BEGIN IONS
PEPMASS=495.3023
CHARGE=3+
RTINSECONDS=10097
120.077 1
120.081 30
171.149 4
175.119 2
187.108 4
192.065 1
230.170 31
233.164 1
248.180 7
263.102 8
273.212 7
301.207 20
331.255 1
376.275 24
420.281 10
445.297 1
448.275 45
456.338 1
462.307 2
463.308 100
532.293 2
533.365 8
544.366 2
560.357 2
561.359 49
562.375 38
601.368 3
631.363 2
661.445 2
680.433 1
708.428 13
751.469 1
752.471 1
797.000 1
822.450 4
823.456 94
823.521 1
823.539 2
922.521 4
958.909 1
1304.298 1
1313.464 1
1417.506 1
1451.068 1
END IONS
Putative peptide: (tmt)-AFLFDVVSK(tmt)
Estimated confidence: 99%
Other possibilities: none
Chemical formula: C66[13C]8H116N12[15N]2O17 | Calculated mass: 1482.8852 Da | Precursor error: -0.1 ppm | Matched intensity: 91% | Bonds covered: 8 of 8 | Neutral mass: 1482.885 Da | Residues the ladder does not order: none
Identified fragments: y1 376.275; y2 463.308; y3 562.375; y4 661.445; b1 301.207; b2 448.275; b3 561.359; b4 708.428; b5 823.456; b6 922.521; y2-H2O 445.297; y3-H2O 544.366; a1 273.212; a2 420.281; a3 533.365; a4 680.433; VS internal 187.108; FD internal 263.102; immonium F 120.081; whole tag 230.170

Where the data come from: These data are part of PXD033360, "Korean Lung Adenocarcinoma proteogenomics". Species of origin: Homo sapiens. The sample: material: lung tissue; clinical group: never-smoker lung adenocarcinoma without EGFR or ALK alteration; extract: tryptic peptides, high-pH reversed-phase fraction, global proteome; fraction: 4. Digested with trypsin. Which instrument and fragmentation? Q Exactive and HCD.